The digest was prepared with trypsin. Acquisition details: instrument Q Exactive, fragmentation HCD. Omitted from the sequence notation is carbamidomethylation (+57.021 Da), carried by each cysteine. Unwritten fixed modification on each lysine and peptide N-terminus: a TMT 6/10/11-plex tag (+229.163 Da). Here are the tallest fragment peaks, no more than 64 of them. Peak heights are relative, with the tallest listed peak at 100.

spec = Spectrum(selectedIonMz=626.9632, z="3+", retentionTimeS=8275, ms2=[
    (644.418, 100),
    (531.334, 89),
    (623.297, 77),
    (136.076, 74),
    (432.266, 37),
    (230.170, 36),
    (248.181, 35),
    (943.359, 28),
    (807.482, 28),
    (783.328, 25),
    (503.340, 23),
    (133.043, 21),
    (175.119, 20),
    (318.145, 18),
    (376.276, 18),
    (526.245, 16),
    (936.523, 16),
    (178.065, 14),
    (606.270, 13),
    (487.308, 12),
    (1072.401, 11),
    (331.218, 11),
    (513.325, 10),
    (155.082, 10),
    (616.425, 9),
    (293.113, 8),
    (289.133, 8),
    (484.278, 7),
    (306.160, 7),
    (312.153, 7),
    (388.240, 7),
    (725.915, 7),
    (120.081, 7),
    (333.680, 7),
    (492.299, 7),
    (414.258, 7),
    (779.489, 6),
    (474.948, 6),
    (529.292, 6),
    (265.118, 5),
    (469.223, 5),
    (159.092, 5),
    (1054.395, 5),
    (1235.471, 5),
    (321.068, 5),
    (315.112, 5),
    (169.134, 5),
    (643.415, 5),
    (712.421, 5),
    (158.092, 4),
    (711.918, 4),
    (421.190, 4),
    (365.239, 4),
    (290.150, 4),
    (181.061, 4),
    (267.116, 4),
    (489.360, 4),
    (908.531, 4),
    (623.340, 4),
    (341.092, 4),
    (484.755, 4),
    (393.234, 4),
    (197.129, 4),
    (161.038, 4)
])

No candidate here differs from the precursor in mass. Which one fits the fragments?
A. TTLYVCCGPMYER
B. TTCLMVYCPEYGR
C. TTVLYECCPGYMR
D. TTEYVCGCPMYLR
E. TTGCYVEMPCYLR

C: TTVLYECCPGYMR. Ion types: b and y; matched: 5 for A, 3 for B, 16 for C, 3 for D and 3 for E.

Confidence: 0.99
Peak labels:
y_1 175.119
y_2 306.160
y_3 469.223
y_4 526.245
y_5 623.297
y_5(2+) 312.153
y_6 783.328
y_7 943.359
y_8 1072.401
y_9 1235.471
b_1 331.218
b_2 432.266
b_3 531.334
b_4 644.418
b_5 807.482
b_6 936.523
y_1-NH3 158.092
y_2-NH3 289.133
y_5-NH3 606.270
y_8-H2O 1054.395
b_2-H2O 414.258
b_3-H2O 513.325
a_3 503.340
a_4 616.425
a_5 779.489
a_6 908.531
PG internal 155.082
YE-CO internal 265.118
YE internal 293.113
CPG internal 315.112
PGY internal 318.145
CC internal 321.068
immonium C(cam) 133.043
immonium Y 136.076
whole tag 230.170